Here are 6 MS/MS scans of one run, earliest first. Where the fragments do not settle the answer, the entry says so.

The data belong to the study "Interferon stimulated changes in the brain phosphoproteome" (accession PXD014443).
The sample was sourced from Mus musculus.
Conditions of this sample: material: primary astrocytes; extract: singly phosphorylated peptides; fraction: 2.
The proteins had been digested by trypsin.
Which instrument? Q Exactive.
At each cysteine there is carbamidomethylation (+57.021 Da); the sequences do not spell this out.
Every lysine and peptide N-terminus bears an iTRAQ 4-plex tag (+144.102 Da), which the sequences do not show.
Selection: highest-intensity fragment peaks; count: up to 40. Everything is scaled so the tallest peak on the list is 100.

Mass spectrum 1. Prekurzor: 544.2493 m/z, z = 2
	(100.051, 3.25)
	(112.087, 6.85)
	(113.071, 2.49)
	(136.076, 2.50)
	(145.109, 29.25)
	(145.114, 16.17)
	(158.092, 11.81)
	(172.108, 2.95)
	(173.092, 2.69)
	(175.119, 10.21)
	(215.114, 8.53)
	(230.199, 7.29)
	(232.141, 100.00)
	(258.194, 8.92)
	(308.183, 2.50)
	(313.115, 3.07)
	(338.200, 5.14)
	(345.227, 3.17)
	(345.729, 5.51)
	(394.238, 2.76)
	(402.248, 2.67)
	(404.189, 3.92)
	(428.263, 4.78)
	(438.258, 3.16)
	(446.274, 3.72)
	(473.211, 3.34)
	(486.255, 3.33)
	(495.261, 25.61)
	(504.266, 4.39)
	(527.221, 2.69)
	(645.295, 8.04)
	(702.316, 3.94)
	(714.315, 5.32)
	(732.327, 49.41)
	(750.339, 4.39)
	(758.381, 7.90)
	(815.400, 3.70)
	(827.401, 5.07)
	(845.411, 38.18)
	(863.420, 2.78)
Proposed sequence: ISTAS[Phospho]GDGR
Confidence: high
Identified fragments:
	(100.051, 3.25) ?
	(112.087, 6.85) immonium R-NH3
	(113.071, 2.49) ?
	(136.076, 2.50) ?
	(145.109, 29.25) cleaved tag
	(145.114, 16.17) ?
	(158.092, 11.81) y1-NH3
	(172.108, 2.95) ?
	(173.092, 2.69) int. TA
	(175.119, 10.21) y1
	(215.114, 8.53) y2-NH3
	(230.199, 7.29) a1
	(232.141, 100.00) y2
	(258.194, 8.92) b1
	(308.183, 2.50) ?
	(313.115, 3.07) ?
	(338.200, 5.14) ?
	(345.227, 3.17) b2
	(345.729, 5.51) ?
	(394.238, 2.76) ?
	(402.248, 2.67) ?
	(404.189, 3.92) y4
	(428.263, 4.78) b3-H2O
	(438.258, 3.16) ?
	(446.274, 3.72) b3
	(473.211, 3.34) y5-H3PO4
	(486.255, 3.33) ?
	(495.261, 25.61) precursor-H3PO4++
	(504.266, 4.39) ?
	(527.221, 2.69) ?
	(645.295, 8.04) y7-H3PO4
	(702.316, 3.94) ?
	(714.315, 5.32) ?
	(732.327, 49.41) y8-H3PO4
	(750.339, 4.39) ?
	(758.381, 7.90) b7-H3PO4
	(815.400, 3.70) b8-H3PO4
	(827.401, 5.07) ?
	(845.411, 38.18) ?
	(863.420, 2.78) ?

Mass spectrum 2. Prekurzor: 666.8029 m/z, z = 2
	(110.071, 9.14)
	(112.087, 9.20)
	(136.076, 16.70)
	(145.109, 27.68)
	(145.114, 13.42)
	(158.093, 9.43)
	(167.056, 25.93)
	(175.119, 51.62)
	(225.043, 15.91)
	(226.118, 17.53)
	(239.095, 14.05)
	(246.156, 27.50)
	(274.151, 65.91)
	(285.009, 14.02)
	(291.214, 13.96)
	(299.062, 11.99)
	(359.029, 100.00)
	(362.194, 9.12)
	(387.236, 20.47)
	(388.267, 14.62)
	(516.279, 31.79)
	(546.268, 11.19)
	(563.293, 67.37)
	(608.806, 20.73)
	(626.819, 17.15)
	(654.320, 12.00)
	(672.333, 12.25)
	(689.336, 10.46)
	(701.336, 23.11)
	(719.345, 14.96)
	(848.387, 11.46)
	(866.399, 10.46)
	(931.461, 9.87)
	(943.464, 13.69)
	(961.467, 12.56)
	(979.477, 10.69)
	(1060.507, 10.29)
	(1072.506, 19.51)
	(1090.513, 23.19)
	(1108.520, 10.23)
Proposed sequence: EIESS[Phospho]PQYR
Confidence: high
Other contenders: EIES[Phospho]SPQYR (very low)
The doubt is over which residue is modified.
Identified fragments, assuming the first:
	(110.071, 9.14) ?
	(112.087, 9.20) immonium R-NH3
	(136.076, 16.70) immonium Y
	(145.109, 27.68) cleaved tag
	(145.114, 13.42) ?
	(158.093, 9.43) y1-NH3
	(167.056, 25.93) ?
	(175.119, 51.62) y1
	(225.043, 15.91) ?
	(226.118, 17.53) int. PQ
	(239.095, 14.05) ?
	(246.156, 27.50) a1
	(274.151, 65.91) b1
	(285.009, 14.02) ?
	(291.214, 13.96) ?
	(299.062, 11.99) ?
	(359.029, 100.00) ?
	(362.194, 9.12) ?
	(387.236, 20.47) b2
	(388.267, 14.62) ?
	(516.279, 31.79) b3
	(546.268, 11.19) y4-NH3
	(563.293, 67.37) y4
	(608.806, 20.73) ?
	(626.819, 17.15) ?
	(654.320, 12.00) ?
	(672.333, 12.25) b5-H3PO4
	(689.336, 10.46) ?
	(701.336, 23.11) ?
	(719.345, 14.96) y6-H3PO4
	(848.387, 11.46) y7-H3PO4
	(866.399, 10.46) ?
	(931.461, 9.87) ?
	(943.464, 13.69) ?
	(961.467, 12.56) y8-H3PO4
	(979.477, 10.69) ?
	(1060.507, 10.29) b8-H3PO4
	(1072.506, 19.51) ?
	(1090.513, 23.19) ?
	(1108.520, 10.23) ?

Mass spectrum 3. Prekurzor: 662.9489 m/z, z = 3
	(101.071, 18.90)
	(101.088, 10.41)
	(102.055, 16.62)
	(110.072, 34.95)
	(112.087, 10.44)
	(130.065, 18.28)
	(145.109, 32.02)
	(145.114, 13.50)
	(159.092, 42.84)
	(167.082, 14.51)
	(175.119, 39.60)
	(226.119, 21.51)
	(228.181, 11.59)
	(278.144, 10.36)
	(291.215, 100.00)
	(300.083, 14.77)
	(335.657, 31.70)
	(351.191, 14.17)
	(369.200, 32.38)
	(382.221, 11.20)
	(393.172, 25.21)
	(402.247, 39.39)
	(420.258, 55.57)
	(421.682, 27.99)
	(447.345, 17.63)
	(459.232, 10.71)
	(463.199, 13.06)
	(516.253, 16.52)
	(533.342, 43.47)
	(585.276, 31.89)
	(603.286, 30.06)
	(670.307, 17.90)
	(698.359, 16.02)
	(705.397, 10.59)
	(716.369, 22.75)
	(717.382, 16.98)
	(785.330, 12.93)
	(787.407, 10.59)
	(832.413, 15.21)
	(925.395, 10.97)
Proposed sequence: SHWDDGTNDS[Phospho]DLEK
Confidence: moderate
Other contenders: SHWDDGT[Phospho]NDSDLEK (very low)
The doubt is over which residue is modified.
Identified fragments, assuming the first:
	(101.071, 18.90) ?
	(101.088, 10.41) ?
	(102.055, 16.62) immonium E
	(110.072, 34.95) immonium H
	(112.087, 10.44) ?
	(130.065, 18.28) ?
	(145.109, 32.02) cleaved tag
	(145.114, 13.50) ?
	(159.092, 42.84) immonium W
	(167.082, 14.51) ?
	(175.119, 39.60) ?
	(226.119, 21.51) ?
	(228.181, 11.59) ?
	(278.144, 10.36) b3++
	(291.215, 100.00) y1
	(300.083, 14.77) ?
	(335.657, 31.70) b4++
	(351.191, 14.17) b2-H2O
	(369.200, 32.38) b2
	(382.221, 11.20) ?
	(393.172, 25.21) b5++
	(402.247, 39.39) y2-H2O
	(420.258, 55.57) y2
	(421.682, 27.99) b6++
	(447.345, 17.63) ?
	(459.232, 10.71) ?
	(463.199, 13.06) b7-H2O++
	(516.253, 16.52) ?
	(533.342, 43.47) y3
	(585.276, 31.89) ?
	(603.286, 30.06) ?
	(670.307, 17.90) b4
	(698.359, 16.02) ?
	(705.397, 10.59) ?
	(716.369, 22.75) ?
	(717.382, 16.98) ?
	(785.330, 12.93) b5
	(787.407, 10.59) ?
	(832.413, 15.21) y6-H3PO4
	(925.395, 10.97) b7-H2O

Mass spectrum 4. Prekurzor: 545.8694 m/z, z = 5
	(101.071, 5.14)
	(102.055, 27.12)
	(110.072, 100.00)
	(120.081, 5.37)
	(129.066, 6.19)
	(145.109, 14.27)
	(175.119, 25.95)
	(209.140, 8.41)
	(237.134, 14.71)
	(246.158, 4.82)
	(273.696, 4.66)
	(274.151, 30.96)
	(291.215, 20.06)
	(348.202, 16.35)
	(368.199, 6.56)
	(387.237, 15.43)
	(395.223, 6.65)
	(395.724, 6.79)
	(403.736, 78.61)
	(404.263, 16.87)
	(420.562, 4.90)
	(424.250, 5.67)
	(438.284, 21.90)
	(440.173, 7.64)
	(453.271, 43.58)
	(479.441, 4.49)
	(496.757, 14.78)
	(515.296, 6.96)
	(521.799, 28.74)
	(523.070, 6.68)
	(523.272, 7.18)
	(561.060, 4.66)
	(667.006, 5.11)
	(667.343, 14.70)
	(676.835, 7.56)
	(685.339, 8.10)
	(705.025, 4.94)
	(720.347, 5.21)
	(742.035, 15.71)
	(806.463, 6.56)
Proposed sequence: EIQNGTLRES[Phospho]DSEHVPRDFK
Confidence: low
Other contenders: EIQNGT[Phospho]LRESDSEHVPRDFK (very low); EIQNGTLRESDS[Phospho]EHVPRDFK (very low)
The doubt is over which residue is modified.
Identified fragments, assuming the first:
	(101.071, 5.14) immonium Q
	(102.055, 27.12) immonium E
	(110.072, 100.00) immonium H
	(120.081, 5.37) immonium F
	(129.066, 6.19) ?
	(145.109, 14.27) cleaved tag
	(175.119, 25.95) ?
	(209.140, 8.41) int. HV-CO
	(237.134, 14.71) int. HV
	(246.158, 4.82) a1
	(273.696, 4.66) ?
	(274.151, 30.96) b1
	(291.215, 20.06) y1
	(348.202, 16.35) y7+++
	(368.199, 6.56) ?
	(387.237, 15.43) b2
	(395.223, 6.65) y5-NH3++
	(395.724, 6.79) y5-NH3++ M+1
	(403.736, 78.61) y5++
	(404.263, 16.87) ?
	(420.562, 4.90) ?
	(424.250, 5.67) ?
	(438.284, 21.90) y2
	(440.173, 7.64) ?
	(453.271, 43.58) y6++
	(479.441, 4.49) ?
	(496.757, 14.78) ?
	(515.296, 6.96) b3
	(521.799, 28.74) y7++
	(523.070, 6.68) ?
	(523.272, 7.18) ?
	(561.060, 4.66) ?
	(667.006, 5.11) ?
	(667.343, 14.70) ?
	(676.835, 7.56) ?
	(685.339, 8.10) b11-H3PO4++
	(705.025, 4.94) ?
	(720.347, 5.21) ?
	(742.035, 15.71) ?
	(806.463, 6.56) y5

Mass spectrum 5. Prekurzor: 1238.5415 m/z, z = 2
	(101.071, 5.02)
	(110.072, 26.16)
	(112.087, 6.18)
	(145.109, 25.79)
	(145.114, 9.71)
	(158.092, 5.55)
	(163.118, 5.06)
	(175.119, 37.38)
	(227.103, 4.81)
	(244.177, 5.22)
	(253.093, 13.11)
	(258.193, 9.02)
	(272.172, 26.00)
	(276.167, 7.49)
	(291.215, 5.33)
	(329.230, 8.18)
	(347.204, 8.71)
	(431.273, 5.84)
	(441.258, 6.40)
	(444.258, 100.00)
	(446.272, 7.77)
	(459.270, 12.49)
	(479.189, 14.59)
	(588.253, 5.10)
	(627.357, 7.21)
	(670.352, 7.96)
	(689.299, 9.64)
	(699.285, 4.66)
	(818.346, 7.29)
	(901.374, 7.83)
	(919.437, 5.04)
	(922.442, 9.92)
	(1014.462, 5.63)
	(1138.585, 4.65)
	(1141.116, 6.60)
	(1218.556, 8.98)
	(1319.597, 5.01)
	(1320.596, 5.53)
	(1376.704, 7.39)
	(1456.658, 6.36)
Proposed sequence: IADPEHDHTGFLT[Phospho]EY[Phospho]VATR
Confidence: very high
Identified fragments:
	(101.071, 5.02) ?
	(110.072, 26.16) immonium H
	(112.087, 6.18) immonium R-NH3
	(145.109, 25.79) cleaved tag
	(145.114, 9.71) ?
	(158.092, 5.55) y1-NH3
	(163.118, 5.06) ?
	(175.119, 37.38) y1
	(227.103, 4.81) int. PE
	(244.177, 5.22) ?
	(253.093, 13.11) int. HD
	(258.193, 9.02) b1
	(272.172, 26.00) ?
	(276.167, 7.49) y2
	(291.215, 5.33) ?
	(329.230, 8.18) b2
	(347.204, 8.71) y3
	(431.273, 5.84) ?
	(441.258, 6.40) ?
	(444.258, 100.00) b3
	(446.272, 7.77) y4
	(459.270, 12.49) ?
	(479.189, 14.59) int. DPEH
	(588.253, 5.10) ?
	(627.357, 7.21) ?
	(670.352, 7.96) b5
	(689.299, 9.64) y5
	(699.285, 4.66) ?
	(818.346, 7.29) y6
	(901.374, 7.83) y7-H3PO4
	(919.437, 5.04) ?
	(922.442, 9.92) b7
	(1014.462, 5.63) y8-H3PO4
	(1138.585, 4.65) ?
	(1141.116, 6.60) ?
	(1218.556, 8.98) y10-H3PO4
	(1319.597, 5.01) y11-H3PO4
	(1320.596, 5.53) y11-H3PO4 M+1
	(1376.704, 7.39) ?
	(1456.658, 6.36) y12-H3PO4

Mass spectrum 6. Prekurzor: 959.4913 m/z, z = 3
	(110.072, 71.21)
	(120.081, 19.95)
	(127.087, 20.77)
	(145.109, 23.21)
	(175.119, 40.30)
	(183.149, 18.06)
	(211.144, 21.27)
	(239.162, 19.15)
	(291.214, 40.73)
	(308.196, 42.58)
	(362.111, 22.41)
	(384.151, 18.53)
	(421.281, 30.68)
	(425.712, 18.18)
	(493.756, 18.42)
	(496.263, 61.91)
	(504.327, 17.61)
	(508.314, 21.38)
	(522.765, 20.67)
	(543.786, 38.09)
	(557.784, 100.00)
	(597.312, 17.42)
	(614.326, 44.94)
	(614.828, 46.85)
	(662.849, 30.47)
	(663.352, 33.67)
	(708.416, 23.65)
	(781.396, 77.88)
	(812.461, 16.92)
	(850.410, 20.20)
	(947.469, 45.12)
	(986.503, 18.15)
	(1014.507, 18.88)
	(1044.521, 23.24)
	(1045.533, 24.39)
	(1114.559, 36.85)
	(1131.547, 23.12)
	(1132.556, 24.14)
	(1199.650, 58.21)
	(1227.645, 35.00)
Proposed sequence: QDLRAEEQLPPLLSPPS[Phospho]PSTPHSR
Confidence: high
Identified fragments:
	(110.072, 71.21) immonium H
	(120.081, 19.95) ?
	(127.087, 20.77) ?
	(145.109, 23.21) cleaved tag
	(175.119, 40.30) y1
	(183.149, 18.06) int. LP-CO
	(211.144, 21.27) int. LP
	(239.162, 19.15) ?
	(291.214, 40.73) ?
	(308.196, 42.58) int. LPP
	(362.111, 22.41) int. PPS[Phospho]
	(384.151, 18.53) ?
	(421.281, 30.68) int. LPPL
	(425.712, 18.18) y8-H3PO4++
	(493.756, 18.42) b7++
	(496.263, 61.91) y4
	(504.327, 17.61) ?
	(508.314, 21.38) int. PPLLS
	(522.765, 20.67) y10-H3PO4++
	(543.786, 38.09) ?
	(557.784, 100.00) b8++
	(597.312, 17.42) y5
	(614.326, 44.94) b9++
	(614.828, 46.85) b9++ M+1
	(662.849, 30.47) b10++
	(663.352, 33.67) b10++ M+1
	(708.416, 23.65) ?
	(781.396, 77.88) y7
	(812.461, 16.92) ?
	(850.410, 20.20) y8-H3PO4
	(947.469, 45.12) y9-H3PO4
	(986.503, 18.15) b7
	(1014.507, 18.88) ?
	(1044.521, 23.24) y10-H3PO4
	(1045.533, 24.39) y10-H3PO4 M+1
	(1114.559, 36.85) b8
	(1131.547, 23.12) y11-H3PO4
	(1132.556, 24.14) y11-H3PO4 M+1
	(1199.650, 58.21) a9
	(1227.645, 35.00) b9